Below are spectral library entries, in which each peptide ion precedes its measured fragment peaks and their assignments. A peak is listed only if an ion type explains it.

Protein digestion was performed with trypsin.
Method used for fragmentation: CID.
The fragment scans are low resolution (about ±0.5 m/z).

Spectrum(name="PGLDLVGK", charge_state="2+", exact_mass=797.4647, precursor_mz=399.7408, data=[(127.15,27,"a2"),(129.16,85,"y1-H2O"),(147.16,56,"y1"),(155.10,157,"b2"),(186.17,87,"y2-H2O"),(204.16,241,"y2"),(240.23,28,"a3"),(268.25,141,"b3"),(416.41,293,"y4"),(417.36,57,"y4 M+1"),(478.34,26,"b5-H2O"),(496.37,154,"b5"),(497.41,44,"b5 M+1"),(513.37,303,"y5-H2O"),(531.34,265,"y5"),(532.34,73,"y5 M+1"),(567.36,82,"a6"),(595.41,94,"b6"),(596.40,31,"b6 M+1"),(634.38,22,"b7-H2O"),(644.46,362,"y6"),(645.46,117,"y6 M+1"),(652.41,24,"b7"),(701.48,1000,"y7"),(702.47,372,"y7 M+1")])
Confidence: near certain